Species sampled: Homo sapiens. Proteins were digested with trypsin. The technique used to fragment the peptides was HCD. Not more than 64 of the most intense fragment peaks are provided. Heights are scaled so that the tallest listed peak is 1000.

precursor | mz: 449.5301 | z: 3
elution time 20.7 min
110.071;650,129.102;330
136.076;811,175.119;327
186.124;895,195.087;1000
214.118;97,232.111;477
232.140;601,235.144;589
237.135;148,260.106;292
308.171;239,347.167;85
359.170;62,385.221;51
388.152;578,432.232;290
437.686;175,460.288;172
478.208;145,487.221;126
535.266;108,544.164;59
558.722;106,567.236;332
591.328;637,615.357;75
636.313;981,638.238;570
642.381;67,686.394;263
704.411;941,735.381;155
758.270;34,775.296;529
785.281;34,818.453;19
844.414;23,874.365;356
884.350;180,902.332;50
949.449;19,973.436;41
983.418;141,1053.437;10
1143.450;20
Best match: NVC[+57.0215]VVHC[+57.0215]MDGR
ID confidence: secure, 99%
Competing matches: none
PTMs: carbamidomethylation on C3 and carbamidomethylation on C7
Molecular formula: C52H87N19O17S3
Calculated mass: 1345.5689 Da
Precursor mass error: -0.4 ppm
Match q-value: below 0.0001
Protein: Cyclin-G-associated kinase (GAK, O14976)
Taxon: Homo sapiens
Assignments:
mz,ion
186.124,a2
110.071,immonium H
232.140,y2
388.152,y6^2
638.238,y5
775.296,y6
232.111,internal VC[+57.0215]-28
874.365,y7
567.236,y9^2
175.119,y1
260.106,internal VC[+57.0215]
437.686,y7^2
237.135,internal VH
478.208,y4
487.221,y8^2
558.722,y9-17^2
214.118,b2
347.167,y3
544.164,internal HC[+57.0215]MD
973.436,y8
758.270,y6-17